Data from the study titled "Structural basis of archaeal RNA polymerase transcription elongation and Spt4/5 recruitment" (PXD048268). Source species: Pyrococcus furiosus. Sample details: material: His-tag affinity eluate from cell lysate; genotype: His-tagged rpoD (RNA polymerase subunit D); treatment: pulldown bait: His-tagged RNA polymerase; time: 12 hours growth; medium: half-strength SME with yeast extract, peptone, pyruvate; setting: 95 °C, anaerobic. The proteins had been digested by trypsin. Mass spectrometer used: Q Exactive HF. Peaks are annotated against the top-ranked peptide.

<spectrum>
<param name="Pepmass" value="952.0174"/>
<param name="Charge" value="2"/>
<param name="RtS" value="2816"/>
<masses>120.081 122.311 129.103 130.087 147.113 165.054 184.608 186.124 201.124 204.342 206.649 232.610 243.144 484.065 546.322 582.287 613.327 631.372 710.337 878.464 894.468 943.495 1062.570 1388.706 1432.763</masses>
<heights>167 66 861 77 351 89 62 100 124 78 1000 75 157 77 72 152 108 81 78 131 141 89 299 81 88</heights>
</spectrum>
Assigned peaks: [(147.113, "y1"), (878.464, "y8"), (1062.570, "y10"), (1432.763, "y13"), (613.327, "b12++"), (129.103, "y1-H2O"), (130.087, "y1-NH3"), (582.287, "b6-H2O"), (710.337, "b7-H2O"), (894.468, "b9-H2O"), (201.124, "a2"), (943.495, "parent-NH3++"), (243.144, "int. GGK"), (120.081, "Imm-F")]
Putative peptide: EVGGKEQLAIEAFAEALK
Confidence: probable, 90%
PTMs: none; Precursor mass error: +5.5 ppm; Share of listed intensity explained: 61%; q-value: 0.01; Protein match: Thermosome subunit (PFDSM3638_09940, A0A5C0XS07); Taxon: Pyrococcus furiosus; Residues whose order the peaks leave open: E1-K5, E6-L8, A9-I10, E11-A12, F13-L17